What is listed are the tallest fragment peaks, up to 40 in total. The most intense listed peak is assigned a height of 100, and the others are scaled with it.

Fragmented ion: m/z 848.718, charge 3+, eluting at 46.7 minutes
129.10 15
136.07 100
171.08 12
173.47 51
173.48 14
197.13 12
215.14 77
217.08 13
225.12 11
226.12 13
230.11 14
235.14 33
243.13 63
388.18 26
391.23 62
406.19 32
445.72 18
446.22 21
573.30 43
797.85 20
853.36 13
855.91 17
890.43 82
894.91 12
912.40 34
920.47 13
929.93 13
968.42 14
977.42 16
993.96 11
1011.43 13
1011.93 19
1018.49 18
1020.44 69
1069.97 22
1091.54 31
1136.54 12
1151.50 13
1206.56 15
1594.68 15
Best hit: ELYVSETQGSDEDGNGSEQKPFK (confidence 90%)
Elemental formula: C107H162N28O44
Theoretical neutral mass: 2543.1300 Da
Bond coverage: 9 of 22
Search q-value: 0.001
Precursor neutral mass: 2543.132 Da
Peptide ends: one end was not made by the enzyme
Order not fixed by the main ion series: E1-L2, S5-E6, T7-Q8, G9-E12, G14-N15, G16-K20, P21-K23
Fragment annotation:
y3 391.23
y8 920.47
y10 1091.54
y11 1206.56
y15 1594.68
y15^2 797.85
y17^2 912.40
y19^2 1020.44
y20^2 1069.97
y21^2 1151.50
b2 243.13
b3 406.19
y1-18 129.10
y16-17^2 853.36
y18-17^2 968.42
y19-18^2 1011.43
y19-17^2 1011.93
b2-18 225.12
b3-18 388.18
a2 215.14
int SE 217.08
int TQ 230.11
Y immonium 136.07

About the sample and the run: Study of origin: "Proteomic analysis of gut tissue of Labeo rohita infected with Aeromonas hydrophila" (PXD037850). The sample analysed here came from Labeo rohita. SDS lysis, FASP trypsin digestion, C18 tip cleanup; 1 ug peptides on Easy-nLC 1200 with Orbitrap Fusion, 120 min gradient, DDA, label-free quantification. Conditions of this sample: material: intestine tissue; treatment: vehicle (PBS injection); time: 48 hours post infection. Proteins were subjected to digestion with trypsin. Data were collected with HCD fragmentation on Orbitrap Fusion.